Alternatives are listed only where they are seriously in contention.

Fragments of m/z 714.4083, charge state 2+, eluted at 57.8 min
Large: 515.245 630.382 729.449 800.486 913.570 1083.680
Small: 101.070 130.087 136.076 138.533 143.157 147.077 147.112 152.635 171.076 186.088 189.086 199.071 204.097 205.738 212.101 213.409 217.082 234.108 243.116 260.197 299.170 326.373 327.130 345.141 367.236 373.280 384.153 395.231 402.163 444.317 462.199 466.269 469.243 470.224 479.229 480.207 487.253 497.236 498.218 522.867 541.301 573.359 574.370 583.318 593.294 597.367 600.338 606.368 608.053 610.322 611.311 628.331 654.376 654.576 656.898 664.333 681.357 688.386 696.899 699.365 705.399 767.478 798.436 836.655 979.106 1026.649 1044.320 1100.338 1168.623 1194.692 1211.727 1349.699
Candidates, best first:
* DTQGLLAVGEALIK | very strong
Modifications: none
Molecular formula: C63H110N16O21
Calculated monoisotopic mass: 1426.8031 Da
Explained intensity: 85%
Bond coverage: 13 of 13
Residues whose order the peaks leave open: none
Peak labels: 101.07 immonium Q, 130.09 y1-17, 147.11 y1, 186.09 int(QG), 189.09 a2, 199.07 b2-18, 217.08 b2, 260.20 y2, 299.17 int(QGL), 327.13 b3-18, 345.14 b3, 373.28 y3, 384.15 b4-18, 402.16 b4, 444.32 y4, 487.25 a5, 497.24 b5-18, 498.22 b5-17, 515.25 b5, 573.36 y5, 597.37 y12-18(2+), 600.34 a6, 606.37 y12(2+), 610.32 b6-18, 628.33 b6, 630.38 y6, 656.90 y13(2+), 681.36 b7-18, 699.37 b7, 705.40 prec-18(2+), 729.45 y7, 798.44 b8, 800.49 y8, 913.57 y9, 1026.65 y10, 1083.68 y11, 1168.62 b12, 1211.73 y12

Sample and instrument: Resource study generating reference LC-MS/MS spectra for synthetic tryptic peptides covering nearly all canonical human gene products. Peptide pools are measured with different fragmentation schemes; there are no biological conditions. Fragmentation method: HCD. The sample consists of synthetic peptides.